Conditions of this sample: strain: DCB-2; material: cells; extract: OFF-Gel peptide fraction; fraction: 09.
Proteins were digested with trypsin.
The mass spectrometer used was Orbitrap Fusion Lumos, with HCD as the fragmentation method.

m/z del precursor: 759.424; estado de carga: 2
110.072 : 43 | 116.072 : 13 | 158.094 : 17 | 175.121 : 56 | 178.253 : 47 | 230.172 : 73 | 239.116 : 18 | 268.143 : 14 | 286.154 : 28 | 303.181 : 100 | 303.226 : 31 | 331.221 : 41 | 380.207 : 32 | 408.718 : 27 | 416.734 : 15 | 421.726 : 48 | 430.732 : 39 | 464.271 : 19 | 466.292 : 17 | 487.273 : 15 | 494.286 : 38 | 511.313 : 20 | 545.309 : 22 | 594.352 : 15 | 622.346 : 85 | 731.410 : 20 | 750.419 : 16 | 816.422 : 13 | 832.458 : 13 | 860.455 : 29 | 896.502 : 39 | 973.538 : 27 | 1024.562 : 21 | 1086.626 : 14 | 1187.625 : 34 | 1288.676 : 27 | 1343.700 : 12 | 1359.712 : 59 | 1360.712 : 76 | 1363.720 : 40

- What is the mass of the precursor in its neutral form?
  Evaluating 2 × (m/z − 1.00728) gives 1516.833 Da.

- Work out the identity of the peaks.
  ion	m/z
y2+	303.18
b3+	622.35
whole tag	230.17
y1+	175.12
b5-H2O++	421.73
imm H	110.07
b1+	331.22
y7+	896.50
b5++	430.73
b2+	494.29
y9+	1187.63
a1+	303.23
b5+	860.46
y2-NH3+	286.15
b6+	973.54
y4+	545.31
y8+	1024.56
internal HT	239.12
a2+	466.29
y1-NH3+	158.09
p-H2O++	750.42
a3+	594.35
b6++	487.27
b7+	1086.63
a5+	832.46

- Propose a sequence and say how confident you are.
  [TMT6plex]-TYQHTLLEQR
Confidence: 0.99

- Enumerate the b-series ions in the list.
  b1, b2, b3, b5, b6 and b7.

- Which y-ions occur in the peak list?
  y1, y2, y4, y7, y8 and y9.

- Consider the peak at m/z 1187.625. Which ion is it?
  The m/z 1187.625 peak is y9+, meaning the last 9 residues (YQHTLLEQR), charge 1+.